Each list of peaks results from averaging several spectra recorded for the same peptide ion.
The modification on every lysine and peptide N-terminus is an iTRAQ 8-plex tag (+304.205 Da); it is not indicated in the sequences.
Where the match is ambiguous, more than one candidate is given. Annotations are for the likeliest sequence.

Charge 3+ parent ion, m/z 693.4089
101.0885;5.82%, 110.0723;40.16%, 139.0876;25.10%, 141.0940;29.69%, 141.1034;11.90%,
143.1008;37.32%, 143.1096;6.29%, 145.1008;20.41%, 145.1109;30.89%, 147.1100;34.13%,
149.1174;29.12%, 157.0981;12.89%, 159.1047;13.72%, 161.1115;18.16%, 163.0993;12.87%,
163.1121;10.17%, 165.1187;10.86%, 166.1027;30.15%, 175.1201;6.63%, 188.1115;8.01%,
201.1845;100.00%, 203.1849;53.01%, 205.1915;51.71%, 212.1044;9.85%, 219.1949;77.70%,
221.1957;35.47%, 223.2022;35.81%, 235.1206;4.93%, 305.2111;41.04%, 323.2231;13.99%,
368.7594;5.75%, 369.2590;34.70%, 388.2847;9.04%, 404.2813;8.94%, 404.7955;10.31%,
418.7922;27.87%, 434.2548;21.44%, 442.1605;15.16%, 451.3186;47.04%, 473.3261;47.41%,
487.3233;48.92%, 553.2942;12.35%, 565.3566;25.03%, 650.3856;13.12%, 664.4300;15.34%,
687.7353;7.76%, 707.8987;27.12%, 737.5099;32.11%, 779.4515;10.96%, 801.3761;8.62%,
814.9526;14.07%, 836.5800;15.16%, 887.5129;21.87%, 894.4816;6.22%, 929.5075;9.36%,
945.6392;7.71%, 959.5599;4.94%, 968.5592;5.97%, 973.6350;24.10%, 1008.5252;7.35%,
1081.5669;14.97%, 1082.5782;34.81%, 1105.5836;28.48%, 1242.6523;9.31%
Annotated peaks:
| m/z | ion |
|---|---|
| 110.0723 | H immonium |
| 305.2111 | intact tag |
| 369.2590 | b(1)(2+) |
| 418.7922 | b(2)(2+) |
| 442.1605 | internal PNDD |
| 451.3186 | y(1) |
| 487.3233 | b(3)(2+) |
| 553.2942 | y(7)(2+) |
| 565.3566 | y(2) |
| 650.3856 | b(6)(2+) |
| 664.4300 | y(3) |
| 687.7353 | prec-NH3(3+) |
| 707.8987 | b(7)(2+) |
| 737.5099 | b(1) |
| 779.4515 | y(4) |
| 836.5800 | b(2) |
| 894.4816 | y(5) |
| 945.6392 | a(3) |
| 973.6350 | b(3) |
| 1008.5252 | y(6) |
| 1105.5836 | y(7) |
| 1242.6523 | y(8) |
Proposed sequence: KVHPNDDVNK
Confidence: 99%
Modified residues: only the fixed ones; Formula: C70[13C]21H152N25[15N]3O26; Protein match: Fumarate hydratase class II (fumC, P05042); Protein positions: 127-136; Species: Escherichia coli; Order not shown by the fragments: none

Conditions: Sample: Escherichia coli. The method of fragmentation was HCD.